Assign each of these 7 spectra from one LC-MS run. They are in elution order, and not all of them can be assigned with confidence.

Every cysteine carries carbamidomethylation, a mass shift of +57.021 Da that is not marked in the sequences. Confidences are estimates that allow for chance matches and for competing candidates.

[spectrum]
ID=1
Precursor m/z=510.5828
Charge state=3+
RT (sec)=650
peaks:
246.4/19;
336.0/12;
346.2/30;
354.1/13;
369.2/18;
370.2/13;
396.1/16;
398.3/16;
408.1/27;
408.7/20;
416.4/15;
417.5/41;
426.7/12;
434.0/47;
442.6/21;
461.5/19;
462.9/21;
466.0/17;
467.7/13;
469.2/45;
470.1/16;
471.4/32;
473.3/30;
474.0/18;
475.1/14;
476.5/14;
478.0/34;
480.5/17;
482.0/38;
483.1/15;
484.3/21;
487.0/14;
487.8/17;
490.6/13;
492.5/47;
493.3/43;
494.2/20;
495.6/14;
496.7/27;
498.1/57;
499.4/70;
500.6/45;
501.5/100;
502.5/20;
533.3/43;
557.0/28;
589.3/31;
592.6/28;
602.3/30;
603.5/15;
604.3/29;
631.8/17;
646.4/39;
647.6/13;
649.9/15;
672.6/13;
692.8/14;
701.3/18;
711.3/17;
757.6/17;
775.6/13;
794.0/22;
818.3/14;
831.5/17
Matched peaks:
m/z 346.2: y3
m/z 589.3: y6
m/z 646.4: y7
m/z 499.4: b9²⁺
m/z 557.0: b10²⁺
m/z 592.6: b11²⁺
m/z 647.6: y7 M+1
Shortlist:
1. KLNHFNEGGDAGNR as its M+1 isotope, probability 60%
2. KLN[Deamidated]HFNEGGDAGNR, probability 20%
3. KLNHFN[Deamidated]EGGDAGNR, probability 15%

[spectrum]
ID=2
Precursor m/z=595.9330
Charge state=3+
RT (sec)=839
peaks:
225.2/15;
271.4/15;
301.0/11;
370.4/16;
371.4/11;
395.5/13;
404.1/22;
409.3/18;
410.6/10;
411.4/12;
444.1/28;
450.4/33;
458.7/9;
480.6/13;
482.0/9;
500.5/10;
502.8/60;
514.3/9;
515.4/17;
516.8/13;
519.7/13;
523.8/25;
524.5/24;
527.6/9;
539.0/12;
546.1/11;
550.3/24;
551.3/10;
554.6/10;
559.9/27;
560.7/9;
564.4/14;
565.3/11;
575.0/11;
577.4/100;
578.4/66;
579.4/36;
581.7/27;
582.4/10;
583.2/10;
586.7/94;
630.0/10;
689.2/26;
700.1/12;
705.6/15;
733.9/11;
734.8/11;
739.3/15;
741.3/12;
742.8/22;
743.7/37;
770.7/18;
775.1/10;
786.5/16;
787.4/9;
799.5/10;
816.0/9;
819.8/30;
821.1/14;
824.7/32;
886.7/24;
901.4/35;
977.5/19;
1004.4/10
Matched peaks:
m/z 409.3: y3
m/z 395.5: y7²⁺
m/z 886.7: y8
m/z 444.1: y8²⁺
m/z 581.7: y10²⁺
m/z 824.7: y14²⁺
m/z 739.3: b6
m/z 450.4: b7²⁺
m/z 527.6: b9²⁺
m/z 689.2: b12²⁺
m/z 770.7: b13²⁺
m/z 819.8: b14²⁺
m/z 370.4: b6²⁺ or b3-H2O
Shortlist:
1. HYSHVDCPGHADYVK as its M+1 isotope, probability 99%

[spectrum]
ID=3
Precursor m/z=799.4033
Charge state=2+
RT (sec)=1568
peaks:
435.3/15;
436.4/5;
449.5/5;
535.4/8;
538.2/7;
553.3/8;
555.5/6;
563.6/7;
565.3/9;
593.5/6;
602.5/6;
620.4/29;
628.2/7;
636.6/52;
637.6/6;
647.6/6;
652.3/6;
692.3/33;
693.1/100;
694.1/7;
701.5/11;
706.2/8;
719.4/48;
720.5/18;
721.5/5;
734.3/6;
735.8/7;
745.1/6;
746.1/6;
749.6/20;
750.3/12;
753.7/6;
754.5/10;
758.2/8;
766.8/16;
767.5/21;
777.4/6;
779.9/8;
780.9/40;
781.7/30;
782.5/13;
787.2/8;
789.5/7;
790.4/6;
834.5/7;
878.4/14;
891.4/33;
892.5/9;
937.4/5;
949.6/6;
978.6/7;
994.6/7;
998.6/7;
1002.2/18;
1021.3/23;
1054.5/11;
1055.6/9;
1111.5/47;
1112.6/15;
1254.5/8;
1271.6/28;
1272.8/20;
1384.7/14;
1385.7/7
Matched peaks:
m/z 435.3: y4
m/z 620.4: y6
m/z 719.4: y7
m/z 834.5: y8
m/z 891.4: y9
m/z 1054.5: y10
m/z 1111.5: y11
m/z 1271.6: y12
m/z 636.6: y12²⁺
m/z 1384.7: y13
m/z 693.1: y13²⁺
m/z 749.6: y14²⁺
m/z 706.2: b6
m/z 878.4: b8
m/z 1254.5: y12-NH3
m/z 949.6: a9
m/z 436.4: y4 M+1
m/z 720.5: y7 M+1
m/z 892.5: y9 M+1
m/z 1055.6: y10 M+1
m/z 1112.6: y11 M+1
m/z 1385.7: y13 M+1
Shortlist:
1. VLICGYGDVGKGCAK as its M+1 isotope, probability 99%

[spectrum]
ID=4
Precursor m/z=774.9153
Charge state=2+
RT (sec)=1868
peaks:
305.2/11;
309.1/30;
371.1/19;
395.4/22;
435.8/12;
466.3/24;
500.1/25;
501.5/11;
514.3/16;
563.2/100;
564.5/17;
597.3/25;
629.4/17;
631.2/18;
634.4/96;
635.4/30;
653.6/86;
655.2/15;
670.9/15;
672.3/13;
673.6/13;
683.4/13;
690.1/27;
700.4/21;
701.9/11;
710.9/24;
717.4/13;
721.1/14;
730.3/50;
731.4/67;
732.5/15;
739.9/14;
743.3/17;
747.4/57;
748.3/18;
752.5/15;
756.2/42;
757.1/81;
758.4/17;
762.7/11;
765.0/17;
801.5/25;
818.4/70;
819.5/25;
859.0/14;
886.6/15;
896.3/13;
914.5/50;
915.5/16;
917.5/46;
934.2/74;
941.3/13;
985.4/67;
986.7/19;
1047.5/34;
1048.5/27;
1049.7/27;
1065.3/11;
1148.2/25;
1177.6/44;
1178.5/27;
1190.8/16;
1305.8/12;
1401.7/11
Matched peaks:
m/z 466.3: y4
m/z 563.2: y5
m/z 634.4: y6
m/z 747.4: y7
m/z 818.4: y8
m/z 917.5: y9
m/z 1048.5: y10
m/z 1177.6: y11
m/z 1305.8: y12
m/z 653.6: y12²⁺
m/z 371.1: b3
m/z 500.1: b4
m/z 631.2: b5
m/z 730.3: b6
m/z 801.5: b7
m/z 914.5: b8
m/z 985.4: b9
m/z 1401.7: b13
m/z 635.4: y6 M+1
m/z 748.3: y7 M+1
m/z 819.5: y8 M+1
m/z 915.5: b8 M+1
m/z 1178.5: y11 M+1
Shortlist:
1. LEKEMVALAPSTMK as its M+1 isotope, probability 99%

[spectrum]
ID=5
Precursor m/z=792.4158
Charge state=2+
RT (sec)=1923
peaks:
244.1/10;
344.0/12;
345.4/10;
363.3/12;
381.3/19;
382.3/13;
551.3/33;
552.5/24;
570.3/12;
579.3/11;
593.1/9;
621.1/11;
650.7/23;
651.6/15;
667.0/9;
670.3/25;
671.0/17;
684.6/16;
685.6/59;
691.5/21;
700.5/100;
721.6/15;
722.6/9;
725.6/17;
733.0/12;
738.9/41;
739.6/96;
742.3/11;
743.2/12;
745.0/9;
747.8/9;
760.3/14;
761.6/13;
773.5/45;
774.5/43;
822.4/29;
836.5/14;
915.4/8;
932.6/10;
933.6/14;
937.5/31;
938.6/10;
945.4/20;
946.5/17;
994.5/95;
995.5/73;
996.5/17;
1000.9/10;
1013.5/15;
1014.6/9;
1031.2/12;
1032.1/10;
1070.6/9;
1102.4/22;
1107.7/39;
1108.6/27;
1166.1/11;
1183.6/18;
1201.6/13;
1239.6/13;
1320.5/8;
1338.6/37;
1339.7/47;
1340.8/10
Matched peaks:
m/z 244.1: y2
m/z 381.3: y3
m/z 551.3: y5
m/z 721.6: y7
m/z 822.4: y8
m/z 937.5: y9
m/z 994.5: y10
m/z 1107.7: y11
m/z 1339.7: y13
m/z 760.3: b7
m/z 1102.4: b11
m/z 1201.6: b12
m/z 1338.6: b13
m/z 363.3: y3-H2O
m/z 570.3: b5-H2O
m/z 742.3: b7-H2O
m/z 1013.5: b10-H2O
m/z 1183.6: b12-H2O
m/z 722.6: y7 M+1
m/z 938.6: y9 M+1
m/z 995.5: y10 M+1
m/z 1014.6: b10-H2O M+1
m/z 1108.6: y11 M+1
m/z 1340.8: y13 M+1
Shortlist:
1. LETMLGDTAVAVHPK as its M+2 isotope, probability 99%

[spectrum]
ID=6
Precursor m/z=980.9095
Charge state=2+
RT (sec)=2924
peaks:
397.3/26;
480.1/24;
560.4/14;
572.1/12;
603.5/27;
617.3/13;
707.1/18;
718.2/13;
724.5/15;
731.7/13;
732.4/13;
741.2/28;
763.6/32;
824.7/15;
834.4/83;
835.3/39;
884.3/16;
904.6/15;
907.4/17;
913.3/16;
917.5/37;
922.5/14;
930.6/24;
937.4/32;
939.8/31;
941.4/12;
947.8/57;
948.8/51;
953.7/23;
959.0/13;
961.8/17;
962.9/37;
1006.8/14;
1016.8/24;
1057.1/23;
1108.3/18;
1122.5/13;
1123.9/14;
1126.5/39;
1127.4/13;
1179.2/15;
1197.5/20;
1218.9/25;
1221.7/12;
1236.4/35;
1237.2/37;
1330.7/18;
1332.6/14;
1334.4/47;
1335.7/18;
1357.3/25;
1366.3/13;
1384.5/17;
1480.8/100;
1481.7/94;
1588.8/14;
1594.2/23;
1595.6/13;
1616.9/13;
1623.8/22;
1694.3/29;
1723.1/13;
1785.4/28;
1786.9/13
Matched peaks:
m/z 603.5: y5
m/z 763.6: y6
m/z 834.4: y7
m/z 947.8: y8
m/z 1236.4: y10
m/z 1480.8: y12
m/z 741.2: y12²⁺
m/z 480.1: b4
m/z 724.5: b6
m/z 884.3: b7
m/z 1126.5: b9
m/z 1197.5: b10
m/z 560.4: b5-NH3
m/z 707.1: b6-NH3
m/z 835.3: y7 M+1
m/z 1127.4: b9 M+1
m/z 1481.7: y12 M+1
Shortlist:
1. M[Oxidation]SMNPFCEIACEEAVR as its M+1 isotope, probability 60%
2. MSM[Oxidation]NPFCEIACEEAVR as its M+1 isotope, probability 40%

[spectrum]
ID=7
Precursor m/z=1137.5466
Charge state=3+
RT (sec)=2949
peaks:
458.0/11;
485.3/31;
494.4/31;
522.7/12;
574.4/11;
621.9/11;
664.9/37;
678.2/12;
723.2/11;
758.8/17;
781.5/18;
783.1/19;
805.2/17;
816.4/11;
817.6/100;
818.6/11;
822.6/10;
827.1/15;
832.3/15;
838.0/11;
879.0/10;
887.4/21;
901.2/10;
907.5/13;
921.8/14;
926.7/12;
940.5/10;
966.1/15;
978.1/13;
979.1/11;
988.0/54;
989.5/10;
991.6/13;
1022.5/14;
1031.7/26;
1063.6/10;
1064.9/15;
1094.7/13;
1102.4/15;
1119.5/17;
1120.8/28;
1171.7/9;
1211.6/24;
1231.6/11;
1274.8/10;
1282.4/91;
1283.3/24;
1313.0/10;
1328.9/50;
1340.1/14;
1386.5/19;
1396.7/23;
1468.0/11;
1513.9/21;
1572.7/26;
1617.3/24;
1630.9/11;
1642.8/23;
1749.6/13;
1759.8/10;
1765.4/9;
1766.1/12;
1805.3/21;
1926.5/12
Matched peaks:
m/z 817.6: y7
m/z 988.0: y9
m/z 494.4: y9²⁺
m/z 1328.9: y12
m/z 664.9: y12²⁺
m/z 1572.7: y14
m/z 822.6: y15²⁺
m/z 879.0: y16²⁺
m/z 1282.4: y23²⁺
m/z 1340.1: y24²⁺
m/z 1468.0: y27²⁺
m/z 1231.6: y11 or b23-H2O²⁺
m/z 1396.7: y25²⁺ or a13
m/z 818.6: y7 M+1
Shortlist:
1. DCAEAALDSYKQ[Deamidated]AQTIAEDPEDGLPPTHPIR as its M+1 isotope, probability 35%
2. DCAEAALDSYKQAQTIAEDPEDGLPPTHPIR as its M+2 isotope, probability 30%
3. DCAEAALDSYKQAQ[Deamidated]TIAEDPEDGLPPTHPIR as its M+1 isotope, probability 25%

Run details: Recorded for this sample: organism: Thraustochytrium sp; strain: ATCC 26185; material: cells; treatment: NaCl 0 g/L. Proteins were cut into peptides with trypsin. For these spectra the fragmentation method was CID. Low-resolution MS/MS; allow 0.5 m/z on fragment masses.